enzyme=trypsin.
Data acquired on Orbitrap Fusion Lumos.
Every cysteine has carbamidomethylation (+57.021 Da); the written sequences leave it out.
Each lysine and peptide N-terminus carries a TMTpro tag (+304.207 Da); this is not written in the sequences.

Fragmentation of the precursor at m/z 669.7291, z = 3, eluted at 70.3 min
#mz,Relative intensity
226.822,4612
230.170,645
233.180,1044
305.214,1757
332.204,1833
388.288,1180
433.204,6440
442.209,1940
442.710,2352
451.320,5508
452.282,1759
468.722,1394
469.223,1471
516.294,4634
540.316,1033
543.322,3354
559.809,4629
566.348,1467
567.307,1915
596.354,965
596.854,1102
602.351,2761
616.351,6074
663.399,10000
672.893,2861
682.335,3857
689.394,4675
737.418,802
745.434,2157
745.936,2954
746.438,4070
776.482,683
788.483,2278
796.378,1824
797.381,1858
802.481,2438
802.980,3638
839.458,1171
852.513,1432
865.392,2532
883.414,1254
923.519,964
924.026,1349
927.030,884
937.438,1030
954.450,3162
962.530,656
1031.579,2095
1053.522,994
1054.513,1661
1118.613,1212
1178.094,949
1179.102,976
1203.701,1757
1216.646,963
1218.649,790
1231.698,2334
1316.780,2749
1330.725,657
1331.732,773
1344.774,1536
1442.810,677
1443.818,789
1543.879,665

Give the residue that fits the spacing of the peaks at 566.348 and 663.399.
A residue mass of 97.053, that of proline (P), matches the observed gap of 97.051.

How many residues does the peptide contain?
12 residues in total.

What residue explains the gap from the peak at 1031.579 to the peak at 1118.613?
Observed difference: 87.034. Matching residue: serine (S). Residue mass: 87.032.

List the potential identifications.
VRENLDSLIPDK 0.99

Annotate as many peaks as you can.
y3 663.40 | b8^2 616.35 | y1 451.32 | b6^2 516.29 | b7^2 559.81 | b9^2 672.89 | a9 1316.78 | b8 1231.70 | b6 1031.58 | y3^2 332.20 | tag ion 305.21 | a8 1203.70 | b9 1344.77 | y2 566.35 | b7 1118.61 | y4 776.48

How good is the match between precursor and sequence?
The error is -0.1 ppm, given a calculated m/z of 669.7292.

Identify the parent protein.
Protein-P-II uridylyltransferase (glnD, Q6MLQ2), residues 323 to 334.